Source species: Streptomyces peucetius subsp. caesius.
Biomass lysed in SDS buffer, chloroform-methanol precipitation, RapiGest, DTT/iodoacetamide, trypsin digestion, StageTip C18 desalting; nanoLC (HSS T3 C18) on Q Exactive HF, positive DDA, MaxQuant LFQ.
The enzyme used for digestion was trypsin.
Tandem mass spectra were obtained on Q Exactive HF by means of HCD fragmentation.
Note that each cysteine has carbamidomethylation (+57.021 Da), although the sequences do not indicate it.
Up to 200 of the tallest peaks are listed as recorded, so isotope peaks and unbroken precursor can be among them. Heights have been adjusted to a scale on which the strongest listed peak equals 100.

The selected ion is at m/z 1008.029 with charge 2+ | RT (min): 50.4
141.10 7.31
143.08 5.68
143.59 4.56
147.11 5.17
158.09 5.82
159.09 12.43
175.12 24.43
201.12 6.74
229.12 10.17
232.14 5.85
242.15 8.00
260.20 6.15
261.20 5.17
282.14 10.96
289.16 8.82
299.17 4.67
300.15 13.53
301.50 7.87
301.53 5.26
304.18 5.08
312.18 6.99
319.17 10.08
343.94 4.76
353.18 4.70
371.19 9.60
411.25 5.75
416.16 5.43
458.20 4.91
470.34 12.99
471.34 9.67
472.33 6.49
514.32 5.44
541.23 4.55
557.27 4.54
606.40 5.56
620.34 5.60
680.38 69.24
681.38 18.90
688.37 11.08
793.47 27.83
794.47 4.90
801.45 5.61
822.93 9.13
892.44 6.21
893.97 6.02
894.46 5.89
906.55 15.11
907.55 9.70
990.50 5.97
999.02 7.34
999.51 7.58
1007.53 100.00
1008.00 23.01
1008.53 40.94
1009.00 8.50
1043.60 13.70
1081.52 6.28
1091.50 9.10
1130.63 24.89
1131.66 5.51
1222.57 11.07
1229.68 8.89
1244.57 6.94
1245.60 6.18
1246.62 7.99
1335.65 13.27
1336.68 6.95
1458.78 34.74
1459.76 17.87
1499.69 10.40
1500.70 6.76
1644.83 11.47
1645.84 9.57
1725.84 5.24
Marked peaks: 175.12 (y1+); 312.18 (y2+); 411.25 (y3+); 680.38 (y6+); 793.47 (y7+); 906.55 (y8+); 1043.60 (y9+); 1130.63 (y10+); 1229.68 (y11+); 1458.78 (y14+); 1644.83 (y15+); 822.93 (y15++); 893.97 (y17++); 229.12 (b2+); 300.15 (b3+); 371.19 (b4+); 557.27 (b5+); 1222.57 (b12+); 1335.65 (b13+); 158.09 (y1-NH3+); 282.14 (b3-H2O+); 353.18 (b4-H2O+); 1091.50 (b11-H2O+); 201.12 (a2+); 999.02 (p-H2O++); 999.51 (p-NH3++); 143.08 (AA internal); 242.15 (VAA internal); 159.09 (imm. W); 681.38 (y6+ M+1); 794.47 (y7+ M+1); 894.46 (y17++ M+1); 907.55 (y8+ M+1); 1645.84 (y15+ M+1)
Peptide candidates:
1) EVAAWGGDVSHLLPATVHR, probability 99%
Modified residues: none | Chemical formula: C90H139N27O26 | Calculated mass: 2014.0385 Da | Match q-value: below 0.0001 | Observed mass: 2014.043 Da